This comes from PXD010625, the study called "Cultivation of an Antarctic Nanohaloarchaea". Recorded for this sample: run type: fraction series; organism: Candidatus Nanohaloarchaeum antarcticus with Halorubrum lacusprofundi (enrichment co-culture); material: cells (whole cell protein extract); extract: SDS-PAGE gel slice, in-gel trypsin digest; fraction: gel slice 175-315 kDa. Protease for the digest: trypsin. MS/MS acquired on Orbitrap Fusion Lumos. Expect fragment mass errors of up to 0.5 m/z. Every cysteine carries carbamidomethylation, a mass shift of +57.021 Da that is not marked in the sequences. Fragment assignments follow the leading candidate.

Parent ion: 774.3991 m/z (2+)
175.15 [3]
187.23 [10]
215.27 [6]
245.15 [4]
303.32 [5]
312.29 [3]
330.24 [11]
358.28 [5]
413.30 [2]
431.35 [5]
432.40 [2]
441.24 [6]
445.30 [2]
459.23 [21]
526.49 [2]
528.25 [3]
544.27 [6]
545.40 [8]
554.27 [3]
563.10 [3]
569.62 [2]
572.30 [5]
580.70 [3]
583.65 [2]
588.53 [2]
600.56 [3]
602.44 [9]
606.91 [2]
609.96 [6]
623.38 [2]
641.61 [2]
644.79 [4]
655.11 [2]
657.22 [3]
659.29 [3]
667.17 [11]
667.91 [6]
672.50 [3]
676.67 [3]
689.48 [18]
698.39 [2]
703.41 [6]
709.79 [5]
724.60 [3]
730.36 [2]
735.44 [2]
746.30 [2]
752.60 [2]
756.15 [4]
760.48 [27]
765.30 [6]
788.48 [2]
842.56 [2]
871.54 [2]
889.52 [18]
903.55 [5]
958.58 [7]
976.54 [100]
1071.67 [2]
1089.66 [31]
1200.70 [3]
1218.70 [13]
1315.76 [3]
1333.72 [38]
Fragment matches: no assignments
Hits: no reliable match
Measured neutral mass: 1546.784 Da